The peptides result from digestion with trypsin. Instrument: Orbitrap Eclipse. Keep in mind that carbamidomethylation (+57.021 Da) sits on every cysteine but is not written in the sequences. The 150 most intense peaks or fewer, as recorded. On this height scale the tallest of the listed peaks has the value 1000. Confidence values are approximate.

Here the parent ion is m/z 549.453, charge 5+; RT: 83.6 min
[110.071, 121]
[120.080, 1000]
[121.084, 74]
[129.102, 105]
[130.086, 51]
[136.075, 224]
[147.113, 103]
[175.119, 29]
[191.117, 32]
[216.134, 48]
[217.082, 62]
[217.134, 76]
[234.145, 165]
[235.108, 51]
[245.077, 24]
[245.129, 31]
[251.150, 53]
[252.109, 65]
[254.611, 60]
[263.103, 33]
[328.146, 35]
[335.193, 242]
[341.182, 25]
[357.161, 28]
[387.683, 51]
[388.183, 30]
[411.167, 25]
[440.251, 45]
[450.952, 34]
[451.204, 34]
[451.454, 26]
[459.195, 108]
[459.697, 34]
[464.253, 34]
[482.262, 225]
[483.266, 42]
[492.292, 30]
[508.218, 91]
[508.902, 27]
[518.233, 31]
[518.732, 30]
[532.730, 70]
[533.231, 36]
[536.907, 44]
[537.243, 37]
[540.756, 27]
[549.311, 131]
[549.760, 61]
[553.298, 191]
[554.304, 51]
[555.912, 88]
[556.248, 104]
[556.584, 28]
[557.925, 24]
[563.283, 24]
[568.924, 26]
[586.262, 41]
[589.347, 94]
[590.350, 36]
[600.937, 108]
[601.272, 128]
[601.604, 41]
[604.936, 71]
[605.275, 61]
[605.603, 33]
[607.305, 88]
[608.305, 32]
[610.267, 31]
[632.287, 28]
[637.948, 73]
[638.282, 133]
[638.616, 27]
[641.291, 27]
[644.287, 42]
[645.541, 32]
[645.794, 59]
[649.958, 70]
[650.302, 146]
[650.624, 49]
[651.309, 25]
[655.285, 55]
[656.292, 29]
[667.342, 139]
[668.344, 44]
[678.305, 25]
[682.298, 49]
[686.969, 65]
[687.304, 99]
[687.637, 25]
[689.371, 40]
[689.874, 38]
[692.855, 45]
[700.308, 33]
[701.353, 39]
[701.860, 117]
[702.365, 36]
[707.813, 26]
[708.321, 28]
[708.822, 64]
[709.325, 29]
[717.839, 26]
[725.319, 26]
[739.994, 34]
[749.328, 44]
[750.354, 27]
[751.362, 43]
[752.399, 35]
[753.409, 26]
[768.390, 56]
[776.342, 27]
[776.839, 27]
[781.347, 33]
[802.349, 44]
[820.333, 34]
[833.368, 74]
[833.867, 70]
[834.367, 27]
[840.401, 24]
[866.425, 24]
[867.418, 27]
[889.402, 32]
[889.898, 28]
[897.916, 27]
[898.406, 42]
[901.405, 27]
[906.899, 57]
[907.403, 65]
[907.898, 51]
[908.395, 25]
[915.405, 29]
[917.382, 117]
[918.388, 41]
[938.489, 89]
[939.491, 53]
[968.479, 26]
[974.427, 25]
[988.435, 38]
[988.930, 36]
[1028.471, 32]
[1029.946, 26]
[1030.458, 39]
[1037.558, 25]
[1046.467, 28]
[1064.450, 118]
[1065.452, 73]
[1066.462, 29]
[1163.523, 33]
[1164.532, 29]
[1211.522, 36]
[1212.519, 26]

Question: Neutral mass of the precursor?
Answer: 2742.229 Da, i.e. (m/z − 1.00728) × 5.

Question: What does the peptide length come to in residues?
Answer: The peptide is 24 residues long.

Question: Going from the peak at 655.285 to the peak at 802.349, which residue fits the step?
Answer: A gap of 147.064 fits phenylalanine (F), residue mass 147.068.

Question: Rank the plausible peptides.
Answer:
1) FPGTHDFFDFVHNHGGYTNAFTSK, 99%

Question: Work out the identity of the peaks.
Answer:
120.080,immonium F
335.193,y3
482.262,y4
136.075,immonium Y
553.298,y5
234.145,y2
667.342,y6
110.071,immonium H
1064.450,b9
129.102,y1-H2O
147.113,y1
508.218,int(PGTHD)
217.134,a2
121.084,immonium F iso1
1065.452,b9 iso1
604.936,b16+++
532.730,b9++
252.109,int(HN)
907.403,b16++ iso1
708.822,y13-NH3++
605.275,b16+++ iso1
906.899,b16++
768.390,y7
655.285,b6
130.086,y1-NH3
235.108,int(DF-CO)
554.304,y5 iso1
907.898,b16++ iso2
216.134,y2-H2O
668.344,y6 iso1
802.349,b7
751.362,y7-NH3
483.266,y4 iso1
988.435,b17++
533.231,b9++ iso1
1211.522,b10
988.930,b17++ iso1
328.146,b6++
464.253,y4-H2O
263.103,int(DF)
781.347,b13++
889.402,y16-NH3++
1028.471,y10-NH3
245.129,b2
709.325,y13-NH3++ iso1
1066.462,b9 iso2
656.292,b6 iso1
708.321,y13-H2O++
889.898,y16-NH3++ iso1
897.916,y16++
1212.519,b10 iso1
1029.946,b18-H2O++
908.395,b16++ iso3
840.401,y15++

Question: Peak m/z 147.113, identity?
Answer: The ion y1 accounts for m/z 147.113: the last residue (K), charge 1+.